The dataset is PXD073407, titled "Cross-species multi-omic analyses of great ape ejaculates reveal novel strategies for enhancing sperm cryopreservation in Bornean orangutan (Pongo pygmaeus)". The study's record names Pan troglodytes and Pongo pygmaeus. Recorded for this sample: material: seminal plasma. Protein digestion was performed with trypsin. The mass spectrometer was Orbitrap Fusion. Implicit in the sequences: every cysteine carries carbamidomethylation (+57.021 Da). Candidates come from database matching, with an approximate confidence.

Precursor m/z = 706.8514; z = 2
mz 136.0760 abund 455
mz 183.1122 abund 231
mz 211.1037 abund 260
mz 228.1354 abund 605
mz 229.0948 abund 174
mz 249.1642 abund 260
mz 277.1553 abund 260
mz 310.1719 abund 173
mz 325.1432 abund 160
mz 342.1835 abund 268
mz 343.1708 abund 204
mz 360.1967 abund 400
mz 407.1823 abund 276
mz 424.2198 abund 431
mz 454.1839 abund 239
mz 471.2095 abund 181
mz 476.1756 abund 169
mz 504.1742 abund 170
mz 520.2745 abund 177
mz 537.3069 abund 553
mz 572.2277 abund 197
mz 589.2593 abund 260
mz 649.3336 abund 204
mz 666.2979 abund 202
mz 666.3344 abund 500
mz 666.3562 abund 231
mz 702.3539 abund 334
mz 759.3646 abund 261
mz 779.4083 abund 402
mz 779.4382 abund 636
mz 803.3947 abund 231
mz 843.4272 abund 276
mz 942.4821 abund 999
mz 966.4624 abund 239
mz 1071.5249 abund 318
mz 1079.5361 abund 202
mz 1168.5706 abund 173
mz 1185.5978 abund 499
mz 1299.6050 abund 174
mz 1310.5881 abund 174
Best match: LNNEYLELNYK
How sure: 99%
Competing matches: none
Modifications: none | Calculated mass: 1411.6983 Da | Precursor mass error: -7.1 ppm | Intensity explained: 53% | Bonds covered: 9 of 10 | Protein match: Neprilysin (MME, K7CJF2) | Protein's organism: Pan troglodytes
Peak annotations: Y immonium (136.0760); b2-NH3 (211.1037); b2 (228.1354); NN internal (229.0948); YL internal (277.1553); y2 (310.1719); b3 (342.1835); y3 (424.2198); y4-NH3 (520.2745); y4 (537.3069); y5 (666.3562); y6 (779.4382); y7 (942.4821); y8 (1071.5249); y9-NH3 (1168.5706); y9 (1185.5978); y10 (1299.6050)